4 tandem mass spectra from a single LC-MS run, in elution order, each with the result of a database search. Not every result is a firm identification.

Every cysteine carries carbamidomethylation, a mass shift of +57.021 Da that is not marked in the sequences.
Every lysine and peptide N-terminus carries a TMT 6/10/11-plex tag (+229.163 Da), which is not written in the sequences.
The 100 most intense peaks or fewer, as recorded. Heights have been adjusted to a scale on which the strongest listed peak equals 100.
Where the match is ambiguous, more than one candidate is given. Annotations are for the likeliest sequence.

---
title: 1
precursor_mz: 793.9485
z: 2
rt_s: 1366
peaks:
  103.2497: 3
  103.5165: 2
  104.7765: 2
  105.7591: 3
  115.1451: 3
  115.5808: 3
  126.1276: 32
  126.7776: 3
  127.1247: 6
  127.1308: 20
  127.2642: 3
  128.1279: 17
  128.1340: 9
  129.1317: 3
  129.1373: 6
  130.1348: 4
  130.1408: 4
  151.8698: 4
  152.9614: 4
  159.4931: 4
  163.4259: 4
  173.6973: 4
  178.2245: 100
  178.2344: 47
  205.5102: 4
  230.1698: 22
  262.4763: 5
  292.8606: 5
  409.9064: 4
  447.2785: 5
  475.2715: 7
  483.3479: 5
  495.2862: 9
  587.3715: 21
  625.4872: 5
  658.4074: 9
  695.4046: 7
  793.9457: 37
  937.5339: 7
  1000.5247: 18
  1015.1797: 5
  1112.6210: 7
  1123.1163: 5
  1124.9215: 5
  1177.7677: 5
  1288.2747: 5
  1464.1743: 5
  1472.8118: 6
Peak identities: 587.3715 [y3 +PNK]; 658.4074 [y4 +A]; 1112.6210 [y9]; 475.2715 [b3 +SAS]; 1000.5247 [b9]; 447.2785 [a3]; 793.9457 [p^2+]; 230.1698 [intact tag]; 126.1276 [reporter]; 127.1247 [reporter]; 127.1308 [reporter]; 128.1279 [reporter]; 128.1340 [reporter]; 129.1317 [reporter]; 129.1373 [reporter]; 130.1348 [reporter]; 130.1408 [reporter]
Best candidate: SASPGNSVAPNK (low)

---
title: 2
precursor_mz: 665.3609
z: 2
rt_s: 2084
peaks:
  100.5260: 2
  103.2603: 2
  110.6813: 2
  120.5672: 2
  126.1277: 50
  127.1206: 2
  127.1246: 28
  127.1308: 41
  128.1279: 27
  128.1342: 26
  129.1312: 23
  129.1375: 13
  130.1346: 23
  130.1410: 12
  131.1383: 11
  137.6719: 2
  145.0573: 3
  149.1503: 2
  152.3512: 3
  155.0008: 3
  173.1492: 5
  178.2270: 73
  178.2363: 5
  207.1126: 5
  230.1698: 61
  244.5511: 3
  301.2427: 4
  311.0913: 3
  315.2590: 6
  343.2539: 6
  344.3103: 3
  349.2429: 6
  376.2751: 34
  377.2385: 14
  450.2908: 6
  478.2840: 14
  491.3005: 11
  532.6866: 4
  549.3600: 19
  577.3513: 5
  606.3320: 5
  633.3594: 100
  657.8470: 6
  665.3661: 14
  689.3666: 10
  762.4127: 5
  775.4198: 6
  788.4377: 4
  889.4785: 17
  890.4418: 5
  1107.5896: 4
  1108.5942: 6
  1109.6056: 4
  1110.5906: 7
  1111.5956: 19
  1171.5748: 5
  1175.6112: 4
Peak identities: 376.2751 [y1 +K]; 491.3005 [y2 +D]; 606.3320 [y3 +D]; 377.2385 [b1 +F]; 478.2840 [b2 +T]; 577.3513 [b3 +V]; 689.3666 [y4-CH4SO]; 788.4377 [y5-CH4SO]; 889.4785 [y6-CH4SO]; 775.4198 [b5-CH4SO]; 890.4418 [b6-CH4SO]; 349.2429 [a1]; 450.2908 [a2]; 549.3600 [a3]; 633.3594 [p-CH4SO^2+]; 230.1698 [intact tag]; 126.1277 [reporter]; 127.1206 [reporter]; 127.1246 [reporter]; 127.1308 [reporter]; 128.1279 [reporter]; 128.1342 [reporter]; 129.1312 [reporter]; 129.1375 [reporter]; 130.1346 [reporter]; 130.1410 [reporter]; 131.1383 [reporter]
Best candidate: FTVM(ox)DDK (fairly high)
PTMs: oxidation on M4
Formula: C53[13C]8H98N10[15N]2O18S
Calculated mass: 1328.7052 Da

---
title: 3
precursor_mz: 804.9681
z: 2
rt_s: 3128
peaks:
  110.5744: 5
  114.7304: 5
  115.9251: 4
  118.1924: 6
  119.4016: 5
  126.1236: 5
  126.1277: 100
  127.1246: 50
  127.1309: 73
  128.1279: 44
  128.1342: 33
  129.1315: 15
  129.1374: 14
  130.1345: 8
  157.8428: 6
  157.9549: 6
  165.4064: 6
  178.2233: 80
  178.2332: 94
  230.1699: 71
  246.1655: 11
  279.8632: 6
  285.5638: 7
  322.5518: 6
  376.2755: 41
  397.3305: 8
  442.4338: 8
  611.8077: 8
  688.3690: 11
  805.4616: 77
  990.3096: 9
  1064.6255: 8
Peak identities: none made
Best candidate: no confident match

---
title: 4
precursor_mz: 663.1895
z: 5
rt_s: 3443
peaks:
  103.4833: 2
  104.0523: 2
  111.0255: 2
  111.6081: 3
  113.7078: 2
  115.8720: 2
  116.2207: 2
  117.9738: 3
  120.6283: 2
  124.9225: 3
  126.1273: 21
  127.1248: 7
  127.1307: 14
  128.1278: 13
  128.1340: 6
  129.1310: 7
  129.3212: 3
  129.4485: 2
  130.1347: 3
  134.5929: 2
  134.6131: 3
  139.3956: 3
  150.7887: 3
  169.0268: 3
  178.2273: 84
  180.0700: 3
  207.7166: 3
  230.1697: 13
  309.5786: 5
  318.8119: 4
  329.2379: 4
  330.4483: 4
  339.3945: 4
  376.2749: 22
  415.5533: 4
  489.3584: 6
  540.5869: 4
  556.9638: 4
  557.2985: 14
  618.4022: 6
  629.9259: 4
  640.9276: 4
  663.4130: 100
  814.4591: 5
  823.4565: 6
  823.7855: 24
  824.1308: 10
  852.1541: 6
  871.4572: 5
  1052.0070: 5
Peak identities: none made
Best candidate: unassigned

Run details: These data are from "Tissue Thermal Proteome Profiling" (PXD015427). The sample originates from Rattus norvegicus. Protein cleavage by trypsin. Peptides were fragmented with HCD and the spectra were recorded on Q Exactive.